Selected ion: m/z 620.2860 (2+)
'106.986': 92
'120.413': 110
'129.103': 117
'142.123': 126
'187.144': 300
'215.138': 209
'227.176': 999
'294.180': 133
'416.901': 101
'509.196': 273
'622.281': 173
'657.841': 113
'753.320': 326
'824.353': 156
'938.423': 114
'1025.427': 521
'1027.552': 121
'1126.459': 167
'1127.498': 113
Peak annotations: 187.144 -> a2 | 215.138 -> b2 | 509.196 -> y4 | 622.281 -> y5 | 753.320 -> y6 | 824.353 -> y7 | 1025.427 -> y9 | 1126.459 -> y10
Best hit: ITSNAMINAC(mmts)R (confident)
Mods: methylthio (MMTS) blocking on C10
Chemical formula: C48H86N16O16S3
Theoretical neutral mass: 1238.5570 Da
Share of listed intensity explained: 50%
Bonds covered: 6 of 10
Measured neutral mass: 1238.557 Da

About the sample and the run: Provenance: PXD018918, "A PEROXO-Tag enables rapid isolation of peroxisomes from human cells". Source species: Homo sapiens. Peptides were produced with trypsin as the protease. Mass spectrometer: Q Exactive HF-X.